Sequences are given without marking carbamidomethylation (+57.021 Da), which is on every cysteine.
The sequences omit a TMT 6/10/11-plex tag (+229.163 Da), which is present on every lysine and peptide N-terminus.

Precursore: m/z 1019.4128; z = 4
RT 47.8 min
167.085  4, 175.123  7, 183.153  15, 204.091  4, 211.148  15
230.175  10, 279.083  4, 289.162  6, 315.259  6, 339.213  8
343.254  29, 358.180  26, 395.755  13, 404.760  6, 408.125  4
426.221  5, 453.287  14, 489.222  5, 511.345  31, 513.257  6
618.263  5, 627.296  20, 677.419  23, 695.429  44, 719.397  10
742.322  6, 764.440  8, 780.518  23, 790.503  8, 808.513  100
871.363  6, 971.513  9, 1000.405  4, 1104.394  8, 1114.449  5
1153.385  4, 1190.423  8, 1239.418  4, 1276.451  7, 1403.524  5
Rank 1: LPAPSLPLM(ox)MEGNGN(deam)GHEHCS(ph)DCENEEDNSHNR at M+1 - 85%; or anything else - 15%
Modified residues: oxidation on M9, deamidation on N15 and phosphorylation on S21
Theoretical neutral mass: 4072.6284 Da
Explained intensity: 75%
Bond coverage: 15 of 32
Protein's organism: Mus musculus
Neutral mass: 4073.622 Da (M+1 peak)
Residues whose order the peaks leave open: P2-A3, P4-S5, P7-N13, G14-N15, G16-D22, C23-E24, N32-R33
Explained peaks: b6 at 808.513; b5 at 695.429; b3 at 511.345; b1 at 343.254; internal-PLM(ox) at 358.180; b5-H2O at 677.419; a6 at 780.518; y5 at 627.296; y20-H3PO4^2 at 1190.423; b6-H2O at 790.503; y18-H3PO4^2 at 1104.394; y4 at 513.257; y2 at 289.162; y7 at 871.363; a1 at 315.259; y6 at 742.322; y9 at 1114.449; internal-PLM(ox)ME at 618.263; y11 at 1403.524; y3 at 426.221; internal-PLM(ox)M at 489.222; y18^2 at 1153.385; y20^2 at 1239.418; y8 at 1000.405; internal-M(ox)M at 279.083; internal-M(ox)ME at 408.125

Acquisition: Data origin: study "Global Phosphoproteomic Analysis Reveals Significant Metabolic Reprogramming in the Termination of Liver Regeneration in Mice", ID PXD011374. Taxonomy: Mus musculus. Recorded for this sample: material: liver; extract: phosphopeptides (IMAC enrichment). The digesting enzyme was trypsin. Instrument used: Q Exactive Plus. Fragmentation used: HCD.